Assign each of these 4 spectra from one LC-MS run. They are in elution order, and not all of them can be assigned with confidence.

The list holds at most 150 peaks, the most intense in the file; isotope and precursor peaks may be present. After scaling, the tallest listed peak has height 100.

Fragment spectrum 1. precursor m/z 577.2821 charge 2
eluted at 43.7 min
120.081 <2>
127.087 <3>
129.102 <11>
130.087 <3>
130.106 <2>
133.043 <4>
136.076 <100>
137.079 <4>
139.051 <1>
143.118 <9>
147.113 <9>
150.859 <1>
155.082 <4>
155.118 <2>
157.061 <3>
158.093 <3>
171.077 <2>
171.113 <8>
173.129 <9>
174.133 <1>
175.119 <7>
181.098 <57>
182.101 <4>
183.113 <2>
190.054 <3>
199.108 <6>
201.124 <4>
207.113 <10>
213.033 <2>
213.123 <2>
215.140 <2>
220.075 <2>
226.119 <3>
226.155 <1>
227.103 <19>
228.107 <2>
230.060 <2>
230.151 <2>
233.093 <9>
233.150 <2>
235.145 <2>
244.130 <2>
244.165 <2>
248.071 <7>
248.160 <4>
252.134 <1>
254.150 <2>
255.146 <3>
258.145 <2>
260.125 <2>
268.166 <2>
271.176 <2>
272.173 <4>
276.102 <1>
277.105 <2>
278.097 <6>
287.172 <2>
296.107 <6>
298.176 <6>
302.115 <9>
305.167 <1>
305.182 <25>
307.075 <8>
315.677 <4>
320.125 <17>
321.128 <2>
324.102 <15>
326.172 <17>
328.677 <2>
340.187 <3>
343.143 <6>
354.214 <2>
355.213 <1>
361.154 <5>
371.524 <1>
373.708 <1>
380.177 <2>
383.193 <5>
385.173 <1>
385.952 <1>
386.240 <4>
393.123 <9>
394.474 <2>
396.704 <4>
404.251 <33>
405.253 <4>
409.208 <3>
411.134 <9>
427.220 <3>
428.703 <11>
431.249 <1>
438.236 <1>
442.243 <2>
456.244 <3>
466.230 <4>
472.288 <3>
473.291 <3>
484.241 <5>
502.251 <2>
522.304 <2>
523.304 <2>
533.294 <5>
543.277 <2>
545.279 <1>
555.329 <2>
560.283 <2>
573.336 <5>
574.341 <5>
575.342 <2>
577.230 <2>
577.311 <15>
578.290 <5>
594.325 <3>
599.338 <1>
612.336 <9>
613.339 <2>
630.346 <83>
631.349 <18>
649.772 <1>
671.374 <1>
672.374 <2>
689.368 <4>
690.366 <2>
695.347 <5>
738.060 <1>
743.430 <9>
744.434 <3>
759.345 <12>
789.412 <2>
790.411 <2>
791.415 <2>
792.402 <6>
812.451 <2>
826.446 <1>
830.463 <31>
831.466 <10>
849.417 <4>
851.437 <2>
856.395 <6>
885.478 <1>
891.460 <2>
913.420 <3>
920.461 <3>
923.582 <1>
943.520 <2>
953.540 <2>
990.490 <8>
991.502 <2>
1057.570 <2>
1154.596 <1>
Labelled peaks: 147.113 y1, 248.160 y2, 305.182 y3, 404.251 y4, 533.294 y5, 630.346 y6, 315.677 y6++, 743.430 y7, 830.463 y8, 990.490 y9, 324.102 b2, 411.134 b3, 129.102 y1-H2O, 130.087 y1-NH3, 230.151 y2-H2O, 287.172 y3-H2O, 386.240 y4-H2O, 258.145 y5-H2O++, 612.336 y6-H2O, 812.451 y8-H2O, 393.123 b3-H2O, 296.107 a2, 173.129 int. SL-CO, 183.113 int. SL-H2O, 199.108 int. PE-CO, 201.124 int. SL, 220.075 int. C[Carbamidomethyl]S-CO, 227.103 int. PE, 230.060 int. C[Carbamidomethyl]S-H2O, 248.071 int. C[Carbamidomethyl]S, 298.176 int. SLP, 326.172 int. PEV, 340.187 int. LPE, 343.143 int. C[Carbamidomethyl]SL-H2O, 361.154 int. C[Carbamidomethyl]SL, 383.193 int. PEVG, 427.220 int. SLPE, 484.241 int. PEVGT, 133.043 imm. C(cam), 136.076 imm. Y, 130.106 y1-H2O 13C, 137.079 imm. Y 13C, 174.133 int. SL-CO 13C, 228.107 int. PE 13C, 405.253 y4 13C, 613.339 y6-H2O 13C, 631.349 y6 13C, 744.434 y7 13C, 831.466 y8 13C
Assignment: YC[Carbamidomethyl]SLPEVGTK [secure, 99%]
Intensity explained: 58% | Measured neutral mass: 1152.550 Da

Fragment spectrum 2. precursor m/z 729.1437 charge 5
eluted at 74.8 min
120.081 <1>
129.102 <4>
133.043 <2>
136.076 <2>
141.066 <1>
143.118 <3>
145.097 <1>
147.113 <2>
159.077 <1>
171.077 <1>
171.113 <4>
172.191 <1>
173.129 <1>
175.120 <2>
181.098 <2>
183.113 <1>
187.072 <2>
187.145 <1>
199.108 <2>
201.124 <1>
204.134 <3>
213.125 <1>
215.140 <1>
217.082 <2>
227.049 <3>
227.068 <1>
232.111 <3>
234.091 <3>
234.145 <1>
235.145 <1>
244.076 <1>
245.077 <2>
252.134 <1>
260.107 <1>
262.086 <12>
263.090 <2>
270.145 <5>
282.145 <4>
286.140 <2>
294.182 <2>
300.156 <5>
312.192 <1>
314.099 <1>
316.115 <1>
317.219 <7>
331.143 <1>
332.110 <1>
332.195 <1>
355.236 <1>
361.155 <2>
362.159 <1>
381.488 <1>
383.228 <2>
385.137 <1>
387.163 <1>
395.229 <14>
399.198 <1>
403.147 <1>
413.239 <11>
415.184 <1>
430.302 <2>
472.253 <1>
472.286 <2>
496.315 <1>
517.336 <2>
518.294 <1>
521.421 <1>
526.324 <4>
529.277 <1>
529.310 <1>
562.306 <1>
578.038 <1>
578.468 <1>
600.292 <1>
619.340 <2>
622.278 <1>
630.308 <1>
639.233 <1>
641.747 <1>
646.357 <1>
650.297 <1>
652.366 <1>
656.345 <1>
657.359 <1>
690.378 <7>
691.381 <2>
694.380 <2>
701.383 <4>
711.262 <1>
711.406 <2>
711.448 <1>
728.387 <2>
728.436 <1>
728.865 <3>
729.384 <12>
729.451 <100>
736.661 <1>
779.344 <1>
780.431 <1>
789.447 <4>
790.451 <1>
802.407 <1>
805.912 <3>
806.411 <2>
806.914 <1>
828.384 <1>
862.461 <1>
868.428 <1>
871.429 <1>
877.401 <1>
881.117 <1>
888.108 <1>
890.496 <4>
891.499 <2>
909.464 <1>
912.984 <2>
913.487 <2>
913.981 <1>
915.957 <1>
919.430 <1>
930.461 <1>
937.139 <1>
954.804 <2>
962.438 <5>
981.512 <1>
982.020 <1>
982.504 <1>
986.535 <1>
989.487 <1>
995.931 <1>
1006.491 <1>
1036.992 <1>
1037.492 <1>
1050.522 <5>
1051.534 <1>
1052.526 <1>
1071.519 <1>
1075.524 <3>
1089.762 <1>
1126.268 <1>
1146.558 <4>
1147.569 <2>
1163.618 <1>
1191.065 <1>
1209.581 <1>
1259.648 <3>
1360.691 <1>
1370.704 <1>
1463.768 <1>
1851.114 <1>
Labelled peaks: 518.294 y4, 619.340 y5, 690.378 y6, 789.447 y7, 395.229 y7++, 890.496 y8, 1050.522 y9, 1163.618 y10, 646.357 y11++, 1463.768 y13, 805.912 y14++, 862.461 y15++, 912.984 y16++, 981.512 y17++, 989.487 y26+++, 262.086 b2, 361.155 b3, 244.076 b2-H2O, 234.091 a2, 286.140 int. VAD, 314.099 int. DES-H2O, 316.115 int. ADE, 331.143 int. C[Carbamidomethyl]VA, 332.110 int. DES, 403.147 int. ADES, 415.184 int. VADE, 120.081 imm. F, 133.043 imm. C(cam), 263.090 b2 13C, 362.159 b3 13C, 691.381 y6 13C, 790.451 y7 13C, 806.411 y14++ 13C, 806.914 y14++ 13C2, 891.499 y8 13C, 913.487 y16++ 13C, 913.981 y16++ 13C2, 982.020 y17++ 13C, 1051.534 y9 13C
Assignment: TC[Carbamidomethyl]VADESAENC[Carbamidomethyl]DKSLHTLFGDKLC[Carbamidomethyl]TVATLRET [secure, 99%]
Intensity explained: 25% | Measured neutral mass: 3640.682 Da

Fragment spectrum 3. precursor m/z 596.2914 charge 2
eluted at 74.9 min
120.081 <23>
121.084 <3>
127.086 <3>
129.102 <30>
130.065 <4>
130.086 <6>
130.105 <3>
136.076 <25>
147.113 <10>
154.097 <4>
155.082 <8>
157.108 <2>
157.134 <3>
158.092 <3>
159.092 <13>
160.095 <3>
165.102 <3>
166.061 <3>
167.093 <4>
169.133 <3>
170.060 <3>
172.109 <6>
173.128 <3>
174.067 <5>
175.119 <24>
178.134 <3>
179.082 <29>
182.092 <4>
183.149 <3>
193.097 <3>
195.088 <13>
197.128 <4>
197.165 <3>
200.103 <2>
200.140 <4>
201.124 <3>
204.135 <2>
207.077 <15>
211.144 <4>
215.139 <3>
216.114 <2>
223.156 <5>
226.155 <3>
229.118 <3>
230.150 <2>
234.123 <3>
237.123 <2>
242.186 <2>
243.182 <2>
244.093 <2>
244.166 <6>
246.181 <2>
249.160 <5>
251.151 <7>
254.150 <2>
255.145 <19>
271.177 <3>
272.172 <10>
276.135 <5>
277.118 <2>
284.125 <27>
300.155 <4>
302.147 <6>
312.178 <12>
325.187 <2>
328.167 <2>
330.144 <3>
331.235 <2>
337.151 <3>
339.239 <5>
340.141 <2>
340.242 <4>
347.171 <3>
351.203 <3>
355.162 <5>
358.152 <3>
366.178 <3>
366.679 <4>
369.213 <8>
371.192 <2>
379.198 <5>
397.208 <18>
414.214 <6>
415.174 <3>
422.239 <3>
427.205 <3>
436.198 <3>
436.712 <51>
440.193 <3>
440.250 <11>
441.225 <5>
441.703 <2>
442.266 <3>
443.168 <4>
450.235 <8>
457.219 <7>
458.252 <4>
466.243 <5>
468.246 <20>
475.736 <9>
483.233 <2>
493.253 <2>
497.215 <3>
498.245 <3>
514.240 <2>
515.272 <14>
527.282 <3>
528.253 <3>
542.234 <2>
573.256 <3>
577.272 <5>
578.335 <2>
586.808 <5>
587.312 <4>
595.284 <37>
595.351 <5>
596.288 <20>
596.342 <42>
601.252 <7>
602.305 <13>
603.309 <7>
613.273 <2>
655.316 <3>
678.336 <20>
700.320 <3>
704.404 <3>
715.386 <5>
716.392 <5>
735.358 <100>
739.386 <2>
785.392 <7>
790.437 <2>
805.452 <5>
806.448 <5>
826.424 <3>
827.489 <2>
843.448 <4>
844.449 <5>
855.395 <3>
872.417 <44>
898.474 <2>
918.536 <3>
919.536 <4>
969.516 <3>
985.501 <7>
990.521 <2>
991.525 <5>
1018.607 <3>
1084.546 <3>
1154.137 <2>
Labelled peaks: 175.119 y1, 272.172 y2, 458.252 y3, 515.272 y4, 678.336 y5, 735.358 y6, 872.417 y7, 436.712 y7++, 985.501 y8, 493.253 y8++, 207.077 b1, 457.219 b3, 514.240 b4, 157.108 y1-H2O, 158.092 y1-NH3, 255.145 y2-NH3, 441.225 y3-NH3, 498.245 y4-NH3, 855.395 y7-NH3, 302.147 b2-H2O, 179.082 a1, 596.288 prec++, 167.093 int. HG-CO, 195.088 int. HG, 223.156 int. LH-CO, 251.151 int. LH, 358.152 int. HGY, 415.174 int. HGYG, 136.076 imm. Y, 159.092 imm. W, 160.095 imm. W 13C
Assignment: [Carbamyl]-YLHGYGWPR [secure, 99%]
Intensity explained: 43% | Measured neutral mass: 1190.568 Da

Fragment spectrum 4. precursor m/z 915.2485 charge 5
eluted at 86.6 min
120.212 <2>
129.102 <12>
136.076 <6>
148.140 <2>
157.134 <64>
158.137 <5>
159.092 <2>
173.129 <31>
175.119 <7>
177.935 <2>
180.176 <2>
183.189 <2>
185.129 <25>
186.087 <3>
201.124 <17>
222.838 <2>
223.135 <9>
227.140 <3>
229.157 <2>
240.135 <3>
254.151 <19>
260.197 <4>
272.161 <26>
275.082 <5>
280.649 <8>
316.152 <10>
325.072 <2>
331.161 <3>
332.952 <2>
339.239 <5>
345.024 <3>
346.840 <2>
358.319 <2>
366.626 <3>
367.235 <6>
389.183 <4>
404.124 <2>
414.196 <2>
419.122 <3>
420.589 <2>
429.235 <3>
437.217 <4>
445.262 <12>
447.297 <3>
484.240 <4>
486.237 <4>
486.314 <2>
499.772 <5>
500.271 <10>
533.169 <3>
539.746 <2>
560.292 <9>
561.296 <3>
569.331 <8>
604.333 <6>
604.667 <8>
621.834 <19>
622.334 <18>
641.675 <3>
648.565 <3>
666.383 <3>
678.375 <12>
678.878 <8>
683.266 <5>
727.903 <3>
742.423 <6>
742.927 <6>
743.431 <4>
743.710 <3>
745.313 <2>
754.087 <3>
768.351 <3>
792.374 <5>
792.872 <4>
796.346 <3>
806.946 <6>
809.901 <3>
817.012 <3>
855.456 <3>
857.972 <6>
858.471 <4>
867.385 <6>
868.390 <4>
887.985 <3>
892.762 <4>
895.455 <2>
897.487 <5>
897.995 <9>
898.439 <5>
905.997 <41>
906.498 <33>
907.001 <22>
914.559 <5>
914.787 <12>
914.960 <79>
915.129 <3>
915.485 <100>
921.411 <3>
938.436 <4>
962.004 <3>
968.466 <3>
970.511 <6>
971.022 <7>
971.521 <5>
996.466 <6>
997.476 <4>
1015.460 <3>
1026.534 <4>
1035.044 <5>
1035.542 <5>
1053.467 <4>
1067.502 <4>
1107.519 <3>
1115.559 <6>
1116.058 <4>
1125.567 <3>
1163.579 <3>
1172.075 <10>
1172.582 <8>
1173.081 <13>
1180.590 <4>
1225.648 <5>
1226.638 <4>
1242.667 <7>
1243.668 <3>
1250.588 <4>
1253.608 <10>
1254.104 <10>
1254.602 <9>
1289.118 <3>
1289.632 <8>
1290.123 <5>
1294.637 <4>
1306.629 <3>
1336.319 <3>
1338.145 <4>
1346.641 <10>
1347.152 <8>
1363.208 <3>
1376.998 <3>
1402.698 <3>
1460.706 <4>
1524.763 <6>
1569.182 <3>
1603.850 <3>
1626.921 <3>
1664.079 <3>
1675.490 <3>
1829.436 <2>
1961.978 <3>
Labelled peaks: 175.119 y1, 445.262 y3, 223.135 y3++, 560.292 y4, 280.649 y4++, 499.772 y8++, 1242.667 y10, 621.834 y10++, 678.375 y11++, 742.423 y12++, 806.946 y13++, 905.997 y15++, 604.333 y15+++, 970.511 y16++, 1035.044 y17++, 743.710 y18+++, 1172.075 y19++, 1253.608 y20++, 1289.118 y21++, 1346.641 y22++, 1460.706 y24++, 185.129 b2, 272.161 b3, 500.271 b5, 1067.502 b10, 1180.590 b11, 921.411 b24+++, 897.487 y15-NH3++, 962.004 y16-NH3++, 1026.534 y17-NH3++, 254.151 b3-H2O, 367.235 b4-H2O, 157.134 a2, 173.129 int. LS-CO, 201.124 int. LS, 275.082 int. NC[Carbamidomethyl], 316.152 int. SID, 331.161 int. SKD, 339.239 int. KLP, 404.124 int. NC[Carbamidomethyl]E, 419.122 int. C[Carbamidomethyl]EE, 429.235 int. LSID, 437.217 int. DHLA, 533.169 int. NC[Carbamidomethyl]EE, 569.331 int. PTEKL, 666.383 int. PTEKLP, 136.076 imm. Y, 159.092 imm. W, 158.137 a2 13C, 561.296 y4 13C, 604.667 y15+++ 13C, 622.334 y10++ 13C, 678.878 y11++ 13C, 742.927 y12++ 13C, 743.431 y12++ 13C2, 897.995 y15-NH3++ 13C, 906.498 y15++ 13C, 907.001 y15++ 13C2, 1035.542 y17++ 13C, 1172.582 y19++ 13C, 1173.081 y19++ 13C2, 1243.668 y10 13C, 1254.104 y20++ 13C, 1254.602 y20++ 13C2, 1347.152 y22++ 13C
Assignment: ALSIDSVEDHLAWSKDIN[Deamidated]AYNC[Carbamidomethyl]EEPTEKLPFPIIDDRNR [favoured, 80%] or ALSIDSVEDHLAWSKDINAYNC[Carbamidomethyl]EEPTEKLPFPIIDDRNR picked at isotope +1 [outside chance, 15%]
Measured neutral mass: 4571.206 Da

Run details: Derived from Homo sapiens. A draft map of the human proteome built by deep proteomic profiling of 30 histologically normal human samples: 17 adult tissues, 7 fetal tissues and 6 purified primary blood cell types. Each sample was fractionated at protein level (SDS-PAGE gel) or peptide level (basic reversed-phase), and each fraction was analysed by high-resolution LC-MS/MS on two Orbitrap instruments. Recorded for this sample: clinical group: histologically normal; time: fetal; material: liver; extract: basic reversed-phase peptide fractionation; method: basic reversed-phase fractionation, LTQ Orbitrap Elite; fraction: 18. MS/MS fragmentation: HCD.